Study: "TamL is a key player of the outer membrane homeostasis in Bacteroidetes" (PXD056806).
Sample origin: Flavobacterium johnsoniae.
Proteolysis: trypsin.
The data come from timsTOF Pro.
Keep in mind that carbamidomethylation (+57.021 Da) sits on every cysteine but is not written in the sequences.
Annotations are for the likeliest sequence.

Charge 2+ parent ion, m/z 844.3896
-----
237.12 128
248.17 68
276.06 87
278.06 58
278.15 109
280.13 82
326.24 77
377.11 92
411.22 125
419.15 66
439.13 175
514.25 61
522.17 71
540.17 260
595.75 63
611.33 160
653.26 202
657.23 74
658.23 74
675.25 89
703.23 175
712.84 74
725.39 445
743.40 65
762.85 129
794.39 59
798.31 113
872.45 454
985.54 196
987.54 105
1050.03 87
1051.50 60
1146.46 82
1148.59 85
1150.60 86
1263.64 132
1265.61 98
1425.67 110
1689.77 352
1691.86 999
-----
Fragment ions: {"872.45": "y7", "725.39": "y6", "540.17": "b4", "985.54": "y8", "439.13": "internal-CDY", "703.23": "b5", "611.33": "y5", "1263.64": "y10", "762.85": "y12^2", "237.12": "a2", "411.22": "y3", "798.31": "b6-18", "377.11": "internal-TCD", "276.06": "internal-CD", "1148.59": "y9", "1146.46": "b9-18", "522.17": "b4-18"}
Shortlist:
- YTCDYLFNSIYTK [99%]
Modifications: only the fixed ones; Formula: C78H110N16O24S; Cleavages seen: 8 of 12; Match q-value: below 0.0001; Protein: Lycopene beta-cyclase (SAMN05444388_108104, A0A1M5RD12); Residues: 142-154; Observed mass: 1686.765 Da